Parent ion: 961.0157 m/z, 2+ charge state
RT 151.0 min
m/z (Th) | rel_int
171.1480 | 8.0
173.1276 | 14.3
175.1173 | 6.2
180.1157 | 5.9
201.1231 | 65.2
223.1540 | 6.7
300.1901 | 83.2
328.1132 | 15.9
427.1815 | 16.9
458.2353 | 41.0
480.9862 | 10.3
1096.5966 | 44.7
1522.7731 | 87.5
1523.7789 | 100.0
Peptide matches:
* TVVVPDDVPIVSLEPGER (confidence 0.90)
Calculated monoisotopic mass: 1920.0204 Da
Precursor error: -1.9 ppm
Bonds covered: 6 of 17
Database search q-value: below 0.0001
Protein match: Uncharacterized protein (PA4884, Q9HUS9)
Residues: 153-170
Order not shown by the fragments: T1-V2, P5-V8, P9-E14, P15-E17
Explained peaks:
y1	175.1173
y4	458.2353
y10	1096.5966
y14	1522.7731
b2	201.1231
b3	300.1901
a2	173.1276
int(PDD)	328.1132
int(VPDD)	427.1815
y14+i	1523.7789

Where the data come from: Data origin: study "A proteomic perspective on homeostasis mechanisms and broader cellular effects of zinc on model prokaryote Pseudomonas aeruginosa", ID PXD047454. The sample analysed here came from Pseudomonas aeruginosa PAO1. Sample details: material: cells; medium: M9 minimal medium; time: 16 h (mid-log phase). Digestion was done with trypsin. The data come from Q Exactive.